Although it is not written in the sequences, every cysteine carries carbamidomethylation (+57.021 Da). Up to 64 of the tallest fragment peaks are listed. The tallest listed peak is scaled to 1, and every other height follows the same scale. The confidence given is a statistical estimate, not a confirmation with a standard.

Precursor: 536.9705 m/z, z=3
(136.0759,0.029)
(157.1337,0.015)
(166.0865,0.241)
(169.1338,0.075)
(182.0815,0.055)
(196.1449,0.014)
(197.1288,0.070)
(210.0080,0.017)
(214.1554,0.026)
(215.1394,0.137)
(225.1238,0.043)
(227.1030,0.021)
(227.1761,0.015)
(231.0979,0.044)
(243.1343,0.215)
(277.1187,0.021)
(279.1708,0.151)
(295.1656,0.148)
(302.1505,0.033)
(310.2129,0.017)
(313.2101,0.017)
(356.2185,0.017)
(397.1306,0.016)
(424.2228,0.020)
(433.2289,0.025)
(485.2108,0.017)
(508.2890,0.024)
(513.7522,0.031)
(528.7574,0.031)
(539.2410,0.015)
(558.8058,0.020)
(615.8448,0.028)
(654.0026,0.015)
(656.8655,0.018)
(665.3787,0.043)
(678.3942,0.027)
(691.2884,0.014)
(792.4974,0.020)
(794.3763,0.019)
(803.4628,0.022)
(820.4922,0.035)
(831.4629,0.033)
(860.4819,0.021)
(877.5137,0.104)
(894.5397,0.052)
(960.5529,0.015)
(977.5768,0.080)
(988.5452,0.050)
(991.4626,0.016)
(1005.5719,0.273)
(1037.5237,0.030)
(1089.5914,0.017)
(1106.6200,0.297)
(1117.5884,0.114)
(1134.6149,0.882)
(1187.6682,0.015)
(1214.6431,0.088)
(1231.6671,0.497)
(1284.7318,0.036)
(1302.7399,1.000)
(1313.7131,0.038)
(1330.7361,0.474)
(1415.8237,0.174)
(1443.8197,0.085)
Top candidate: RRHIGTVGQEPVLF
Estimated probability: 0.99
Modified residues: none
Molecular formula: C72H117N23O19
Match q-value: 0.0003
Protein match: ABC transmembrane type-1 domain-containing protein (haf-3, O17895)
Species: Caenorhabditis elegans
Precursor neutral mass: 1607.890 Da
Order not shown by the fragments: H3-V7
Peak identities: 1302.7399 [a12]; 1134.6149 [b10]; 1231.6671 [b11]; 1330.7361 [b12]; 1106.6200 [a10]; 1005.5719 [b9]; 166.0865 [y1]; 1415.8237 [a13]; 279.1708 [y2]; 1117.5884 [b10-NH3]; 877.5137 [b8]; 1214.6431 [b11-NH3]; 1443.8197 [b13]; 977.5768 [a9]; 169.1338 [int(PV-CO)]; 197.1288 [int(PV)]; 988.5452 [b9-NH3]; 1313.7131 [b12-NH3]; 820.4922 [b7]; 803.4628 [b7-NH3]; 227.1030 [int(EP)]; 860.4819 [b8-NH3]; 792.4974 [a7]; 558.8058 [b10-H2O^2+]; 656.8655 [b12-H2O^2+]; 310.2129 [int(PVL)]; 313.2101 [b2]

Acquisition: Origin (species): Caenorhabditis elegans. The sample: strain: syp-4::ha(ie29); gfp::cosa-1(meIs8); genotype: HA-tagged SYP-4, GFP-tagged COSA-1; material: meiotic nuclei from germline; time: young adult (48 hours after L1); medium: peptone-enriched nematode growth medium with E. coli OP50; treatment: bait: anti-HA antibody (SYP-4::HA); extract: anti-HA immunoprecipitation, in-gel digestion. Protease: chymotrypsin.